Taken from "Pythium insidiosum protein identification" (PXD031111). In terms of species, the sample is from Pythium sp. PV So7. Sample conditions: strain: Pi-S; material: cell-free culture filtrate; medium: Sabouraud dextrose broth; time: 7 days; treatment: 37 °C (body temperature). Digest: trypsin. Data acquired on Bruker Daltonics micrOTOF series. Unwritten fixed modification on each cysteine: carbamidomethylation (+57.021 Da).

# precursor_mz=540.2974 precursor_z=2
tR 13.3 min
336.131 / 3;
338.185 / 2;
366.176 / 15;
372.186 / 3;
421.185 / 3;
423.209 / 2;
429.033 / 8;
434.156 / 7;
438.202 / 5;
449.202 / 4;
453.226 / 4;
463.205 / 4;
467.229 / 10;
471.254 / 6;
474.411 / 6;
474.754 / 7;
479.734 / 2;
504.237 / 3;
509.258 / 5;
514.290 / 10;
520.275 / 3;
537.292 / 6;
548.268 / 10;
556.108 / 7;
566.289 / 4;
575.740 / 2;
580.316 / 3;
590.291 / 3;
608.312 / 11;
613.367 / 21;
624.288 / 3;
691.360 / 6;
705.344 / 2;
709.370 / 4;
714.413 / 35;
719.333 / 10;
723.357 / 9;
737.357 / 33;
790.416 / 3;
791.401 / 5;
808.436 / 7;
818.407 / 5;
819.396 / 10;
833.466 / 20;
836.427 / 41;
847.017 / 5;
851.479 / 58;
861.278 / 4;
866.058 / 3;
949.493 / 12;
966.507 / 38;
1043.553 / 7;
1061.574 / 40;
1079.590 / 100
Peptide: IDHTVGNVPK
Certainty: 99%
PTMs: none | Monoisotopic mass: 1078.5771 Da | Precursor error: +2.9 ppm | Explained intensity: 67% | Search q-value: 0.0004 | Measured neutral mass: 1078.580 Da | Residues the ladder does not order: G6-N7, P9-K10
Annotation: 338.185 = a3, 366.176 = b3, 372.186 = TVGN internal, 467.229 = b4, 474.754 = y9-H2O(2+), 514.290 = y5, 566.289 = b5, 613.367 = y6, 714.413 = y7, 719.333 = b7-H2O, 737.357 = b7, 808.436 = a8, 818.407 = b8-H2O, 819.396 = b8-NH3, 833.466 = y8-H2O, 836.427 = b8, 851.479 = y8, 966.507 = y9, 1079.590 = p